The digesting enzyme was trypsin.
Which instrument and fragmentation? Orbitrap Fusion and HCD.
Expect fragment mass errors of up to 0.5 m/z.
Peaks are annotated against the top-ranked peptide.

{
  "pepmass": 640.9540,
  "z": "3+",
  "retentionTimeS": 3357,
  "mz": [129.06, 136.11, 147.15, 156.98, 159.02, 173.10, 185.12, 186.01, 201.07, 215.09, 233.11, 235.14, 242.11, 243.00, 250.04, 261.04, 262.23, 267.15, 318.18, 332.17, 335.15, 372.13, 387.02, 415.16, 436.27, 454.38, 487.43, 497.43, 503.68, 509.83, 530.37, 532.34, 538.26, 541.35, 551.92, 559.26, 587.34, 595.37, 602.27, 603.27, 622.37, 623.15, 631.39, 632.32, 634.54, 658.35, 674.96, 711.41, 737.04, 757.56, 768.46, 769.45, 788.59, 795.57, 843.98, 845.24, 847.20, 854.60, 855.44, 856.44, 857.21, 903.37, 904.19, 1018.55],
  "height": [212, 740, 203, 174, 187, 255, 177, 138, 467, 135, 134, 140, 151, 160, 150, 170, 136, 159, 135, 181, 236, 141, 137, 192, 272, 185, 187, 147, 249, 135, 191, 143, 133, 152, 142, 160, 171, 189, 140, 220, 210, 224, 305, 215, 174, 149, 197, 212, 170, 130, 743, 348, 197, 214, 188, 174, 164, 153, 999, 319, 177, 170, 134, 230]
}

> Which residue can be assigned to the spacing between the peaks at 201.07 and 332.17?
The difference is 131.10, which corresponds to methionine (M), residue mass 131.04.

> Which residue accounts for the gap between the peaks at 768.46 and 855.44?
That is a gap of 86.98, so it matches serine (S) (residue mass 87.03).

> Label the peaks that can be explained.
136.11 Y immonium; 147.15 y1; 173.10 a2; 201.07 b2; 318.18 y3-NH3; 332.17 b3; 335.15 y3; 436.27 y4; 509.83 y10 2+; 602.27 y12 2+; 622.37 y6-H2O; 631.39 b6; 711.41 y7; 768.46 y8; 769.45 y8 isotope; 795.57 y16 2+; 855.44 y9; 856.44 y9 isotope; 903.37 b9; 1018.55 y10

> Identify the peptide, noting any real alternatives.
AEMEGISANYSGAGFTGMK, almost certain

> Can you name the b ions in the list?
b2, b3, b6 and b9.

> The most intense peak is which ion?
The peak at m/z 855.44 is assigned to y9, which represents the last 9 residues (SGAGFTGMK), charge 1+.